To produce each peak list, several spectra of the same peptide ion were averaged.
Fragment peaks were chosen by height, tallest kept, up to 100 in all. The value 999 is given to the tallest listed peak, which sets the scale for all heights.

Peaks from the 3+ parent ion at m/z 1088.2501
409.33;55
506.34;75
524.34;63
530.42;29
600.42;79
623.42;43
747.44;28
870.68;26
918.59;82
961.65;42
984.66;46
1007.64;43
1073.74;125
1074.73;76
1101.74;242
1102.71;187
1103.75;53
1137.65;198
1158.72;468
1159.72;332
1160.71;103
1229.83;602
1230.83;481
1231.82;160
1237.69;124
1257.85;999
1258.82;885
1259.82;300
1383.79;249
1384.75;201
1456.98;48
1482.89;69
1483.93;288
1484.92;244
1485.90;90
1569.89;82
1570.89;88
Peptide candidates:
#1 RAIVQVSYAIGVPEPLSVFVDTYGTGAIPDK (confidence 90%)
PTMs: none
Chemical formula: C150H236N36O45
Calculated mass: 3261.7285 Da
Share of listed intensity explained: 73%
Bonds covered: 9 of 30
Order not shown by the fragments: R1-I10, P13-E14, P15-L16, F19-V20, D21-T25, G26-K31
Matched peaks: 600.42 = y6+, 1073.74 = a10+, 1101.74 = b10+, 1102.71 = b10+ M+1, 1137.65 = y11+, 1158.72 = b11+, 1159.72 = b11+ M+1, 1229.83 = a12+, 1257.85 = b12+, 1258.82 = b12+ M+1, 1383.79 = y13+, 1384.75 = y13+ M+1, 1482.89 = y14+, 1483.93 = b14+, 1484.92 = b14+ M+1, 1569.89 = y15+, 1570.89 = y15+ M+1

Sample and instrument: Origin (species): Zea mays. Fragmentation was carried out by HCD. Expect fragment mass errors of up to 0.5 m/z.